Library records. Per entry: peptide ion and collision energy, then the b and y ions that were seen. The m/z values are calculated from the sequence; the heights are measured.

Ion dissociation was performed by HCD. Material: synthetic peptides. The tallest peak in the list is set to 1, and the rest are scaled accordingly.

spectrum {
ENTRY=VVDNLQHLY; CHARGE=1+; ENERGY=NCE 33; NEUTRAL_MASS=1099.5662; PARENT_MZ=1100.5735
  m/z (Th)     height Annotation
================================
   199.144      0.100         b2
   295.165      0.080         y2
   314.171      0.090         b3
   428.214      0.310         b4
   432.224      1.000         y3
   541.298      0.490         b5
   560.283      0.130         y4
   669.357      0.280         b6
   673.367      0.050         y5
   787.410      0.130         y6
   806.416      0.970         b7
   919.500      0.560         b8
  1001.505      0.030         y8
}

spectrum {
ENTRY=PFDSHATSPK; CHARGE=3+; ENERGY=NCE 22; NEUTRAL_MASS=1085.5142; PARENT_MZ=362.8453
  m/z (Th)     height Annotation
================================
   147.113      0.070         y1
   244.166      0.150         y2
   245.128      0.040         b2
   292.627      0.330     b5(2+)
   320.674      0.080     y6(2+)
   328.145      0.090     b6(2+)
   331.198      0.060         y3
   360.155      0.140         b3
   364.190      0.410     y7(2+)
   378.669      0.060     b7(2+)
   421.704      0.340     y8(2+)
   432.245      0.160         y4
   447.187      0.020         b4
   470.712      0.020     b9(2+)
   495.238      1.000     y9(2+)
   503.282      0.310         y5
   584.246      0.040         b5
   640.341      0.020         y6
   655.283      0.010         b6
   727.373      0.050         y7
   842.400      0.030         y8
   843.363      0.040         b8
}

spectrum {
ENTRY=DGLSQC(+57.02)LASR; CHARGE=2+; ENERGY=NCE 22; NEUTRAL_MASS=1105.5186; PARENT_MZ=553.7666
  m/z (Th)     height Annotation
================================
   173.056      0.040         b2
   175.119      0.050         y1
   262.151      0.180         y2
   286.140      0.360         b3
   333.188      0.210         y3
   367.684      0.050     y6(2+)
   373.172      0.160         b4
   411.200      0.290     y7(2+)
   446.272      0.140         y4
   467.742      0.180     y8(2+)
   496.253      0.040     y9(2+)
   501.230      0.060         b5
   606.303      0.410         y5
   661.261      0.040         b6
   734.361      0.360         y6
   774.345      0.050         b7
   821.393      1.000         y7
   845.382      0.060         b8
   932.414      0.020         b9
   934.477      0.010         y8
}

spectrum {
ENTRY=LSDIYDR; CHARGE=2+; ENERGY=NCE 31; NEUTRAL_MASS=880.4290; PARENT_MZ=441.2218
  m/z (Th)     height Annotation
================================
   175.119      0.726         y1
   201.123      0.941         b2
   316.150      0.157         b3
   453.209      0.373         y3
   566.293      0.529         y4
   681.320      0.667         y5
   768.352      1.000         y6
}

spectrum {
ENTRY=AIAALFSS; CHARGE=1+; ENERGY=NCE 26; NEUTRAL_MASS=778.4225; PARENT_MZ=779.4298
  m/z (Th)     height Annotation
================================
   106.050      0.020         y1
   185.128      0.050         b2
   193.082      0.050         y2
   256.166      0.140         b3
   327.203      0.870         b4
   340.150      0.090         y3
   440.287      1.000         b5
   453.234      0.160         y4
   524.271      0.130         y5
   587.355      0.930         b6
   595.309      0.120         y6
   674.387      0.460         b7
}

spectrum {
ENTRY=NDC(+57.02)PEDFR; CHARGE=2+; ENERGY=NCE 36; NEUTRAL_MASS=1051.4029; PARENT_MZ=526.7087
  m/z (Th)     height Annotation
================================
   175.119      0.140         y1
   230.077      0.250         b2
   322.187      1.000         y2
   332.158      0.150     y5(2+)
   390.108      0.130         b3
   412.174      0.030     y6(2+)
   437.214      0.150         y3
   566.257      0.140         y4
   663.310      1.000         y5
   823.340      0.260         y6
   938.367      0.040         y7
}

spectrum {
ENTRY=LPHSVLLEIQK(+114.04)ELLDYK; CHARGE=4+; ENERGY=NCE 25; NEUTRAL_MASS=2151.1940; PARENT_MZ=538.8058
  m/z (Th)     height Annotation
================================
   147.113      0.120         y1
   267.655      0.050     b5(2+)
   269.647      0.050     y4(2+)
   310.176      0.210         y2
   324.197      0.070     b6(2+)
   380.739      0.080     b7(2+)
   425.203      0.230         y3
   445.261      0.220     b8(2+)
   501.284      0.060    b12(3+)
   501.803      0.070     b9(2+)
   502.612      0.080    y11(3+)
   511.779      0.130     y7(2+)
   534.303      0.570         b5
   538.287      1.000         y4
   538.979      0.180    b13(3+)
   540.307      0.060    y12(3+)
   565.832      0.060    b10(2+)
   575.809      0.230     y8(2+)
   632.351      0.620     y9(2+)
   647.388      0.890         b6
   648.026      0.180    y15(3+)
   651.371      0.260         y5
   680.377      0.410    y16(3+)
   696.872      0.610    y10(2+)
   751.422      0.220    b12(2+)
   753.414      0.610    y11(2+)
   760.472      0.170         b7
   780.414      0.140         y6
   807.964      0.130    b13(2+)
   809.956      0.130    y12(2+)
   889.514      0.300         b8
  1022.552      0.090         y7
}

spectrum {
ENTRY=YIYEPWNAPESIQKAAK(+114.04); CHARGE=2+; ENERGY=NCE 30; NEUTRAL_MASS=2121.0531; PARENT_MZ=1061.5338
  m/z (Th)     height Annotation
================================
   261.156      0.240         y1
   277.155      0.590         b2
   332.193      0.190         y2
   403.230      0.120         y3
   440.218      0.270         b3
   531.325      0.200         y4
   543.301      0.030     y9(2+)
   569.261      0.140         b4
   659.383      0.160         y5
   666.313      0.040         b5
   728.881      0.030    y12(2+)
   772.468      0.050         y6
   777.407      0.520    y13(2+)
   841.928      0.040    y14(2+)
   859.500      0.110         y7
   923.460      0.050    y15(2+)
   988.542      0.040         y8
  1037.473      0.110         b8
  1085.595      1.000         y9
  1156.632      0.280        y10
  1270.675      0.230        y11
  1456.754      0.070        y12
  1553.807      0.460        y13
  1682.850      0.020        y14
}

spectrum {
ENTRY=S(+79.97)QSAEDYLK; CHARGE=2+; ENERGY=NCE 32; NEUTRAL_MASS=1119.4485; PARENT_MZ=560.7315
  m/z (Th)     height Annotation
================================
   147.113      1.000         y1
   260.197      0.390         y2
   296.064      0.110         b2
   383.096      0.050         b3
   423.260      0.500         y3
   538.287      0.410         y4
   667.330      0.590         y5
   738.367      0.750         y6
   825.399      0.740         y7
}

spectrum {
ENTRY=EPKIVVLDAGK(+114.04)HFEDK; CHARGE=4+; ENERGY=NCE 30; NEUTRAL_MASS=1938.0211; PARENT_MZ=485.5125
  m/z (Th)     height Annotation
================================
   147.113      0.170         y1
   262.140      0.170         y2
   355.198      0.010         b3
   387.516      0.010     y9(3+)
   391.182      0.050         y3
   425.211      0.060    y10(3+)
   459.227      0.090     y6(2+)
   468.282      0.030         b4
   487.738      0.210     y7(2+)
   523.257      0.590     y8(2+)
   538.251      0.140         y4
   567.350      0.080         b5
   580.770      1.000     y9(2+)
   637.312      0.600    y10(2+)
   666.419      0.060         b6
   675.310      0.190         y5
   686.846      0.090    y11(2+)
   736.381      0.030    y12(2+)
   917.448      0.020         y6
   974.469      0.080         y7
  1045.506      0.040         y8
  1160.533      0.030         y9
}

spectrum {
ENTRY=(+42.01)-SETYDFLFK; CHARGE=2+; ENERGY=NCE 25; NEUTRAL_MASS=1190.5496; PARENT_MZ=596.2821
  m/z (Th)     height Annotation
================================
   130.050      0.300         b1
   147.113      0.350         y1
   259.092      0.090         b2
   294.181      0.480         y2
   360.140      0.260         b3
   407.265      0.250         y3
   467.239      0.150     y7(2+)
   554.334      0.330         y4
   638.230      0.120         b5
   669.361      0.610         y5
   832.424      1.000         y6
   933.472      0.850         y7
  1062.514      0.110         y8
}

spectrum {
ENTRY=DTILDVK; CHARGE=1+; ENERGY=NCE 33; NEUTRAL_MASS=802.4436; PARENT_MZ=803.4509
  m/z (Th)     height Annotation
================================
   147.113      0.333         y1
   217.082      0.403         b2
   246.181      1.000         y2
   330.166      0.792         b3
   361.208      0.556         y3
   443.250      0.361         b4
   474.292      0.486         y4
   558.277      0.542         b5
   587.376      0.125         y5
   657.345      0.069         b6
   688.424      0.139         y6
}

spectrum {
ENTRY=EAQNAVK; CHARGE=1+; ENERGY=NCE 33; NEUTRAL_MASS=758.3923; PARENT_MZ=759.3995
  m/z (Th)     height Annotation
================================
   147.113      0.130         y1
   201.087      0.060         b2
   246.181      0.090         y2
   317.218      0.300         y3
   329.146      0.200         b3
   431.261      0.340         y4
   443.188      0.210         b4
   514.226      1.000         b5
   559.320      0.120         y5
   613.294      0.150         b6
   630.357      0.100         y6
}